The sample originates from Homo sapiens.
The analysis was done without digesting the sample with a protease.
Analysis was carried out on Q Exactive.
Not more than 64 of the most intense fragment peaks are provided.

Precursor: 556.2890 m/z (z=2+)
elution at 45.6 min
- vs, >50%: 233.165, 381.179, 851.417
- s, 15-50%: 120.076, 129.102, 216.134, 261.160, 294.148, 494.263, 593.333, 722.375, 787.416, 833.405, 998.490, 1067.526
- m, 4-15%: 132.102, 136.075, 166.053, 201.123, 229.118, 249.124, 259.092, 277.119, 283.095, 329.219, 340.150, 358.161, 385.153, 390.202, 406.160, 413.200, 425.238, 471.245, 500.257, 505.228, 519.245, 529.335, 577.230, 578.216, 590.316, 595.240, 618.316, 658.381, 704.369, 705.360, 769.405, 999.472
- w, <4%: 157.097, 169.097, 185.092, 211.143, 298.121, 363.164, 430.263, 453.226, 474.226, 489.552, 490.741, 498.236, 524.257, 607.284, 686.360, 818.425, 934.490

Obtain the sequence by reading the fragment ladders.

The precursor ion at m/z 556.2890 carries charge 2+, so its neutral mass is 1110.563 Da.

y series read C-terminus first; origin at water plus a proton (19.018):
y1 166.053: +147.035 = M(+15.99)
y2 294.148: +128.095 = K
y3 381.179: +87.031 = S
y4 494.263: +113.084 = L/I
y5 593.333: +99.070 = V
y6 722.375: +129.042 = E
y7 851.417: +129.042 = E
y8 998.490: +147.073 = F
Subtract the last y ion from the whole peptide (MH+): 113.08 = L/I

b series | from N-terminus | start H+ (1.007):
b2 261.160: +260.153 = maybe F + L/I; order not shown
b3 390.202: +129.042 = E
b4 519.245: +129.043 = E
b5 618.316: +99.071 = V
b7 818.425: +200.109 = maybe L/I + S, or T + V; order not shown
From the last b ion to the whole peptide (MH+ - H2O): 275.14 = maybe F + Q, or K + M(+15.99); order not shown

The peptide matched here is LFEEVISKM[Oxidation]; its mass is calculated as 1110.563 Da. These steps cannot tell L from I.

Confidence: 99%
Ion assignments: 166.053 y1, 294.148 y2, 381.179 y3, 494.263 y4, 593.333 y5, 722.375 y6, 851.417 y7, 998.490 y8, 261.160 b2, 390.202 b3, 519.245 b4, 618.316 b5, 818.425 b7, 277.119 y2-NH3, 430.263 y4-CH4SO, 529.335 y5-CH4SO, 658.381 y6-CH4SO, 704.369 y6-H2O, 787.416 y7-CH4SO, 833.405 y7-H2O, 934.490 y8-CH4SO, 490.741 y8-H2O²⁺, 233.165 a2, 590.316 a5, 201.123 IS internal, 216.134 SK internal, 229.118 EV internal, 259.092 EE internal, 329.219 ISK internal, 340.150 EEV-H2O internal, 358.161 EEV internal, 406.160 FEE internal, 471.245 EEVI internal, 505.228 FEEV internal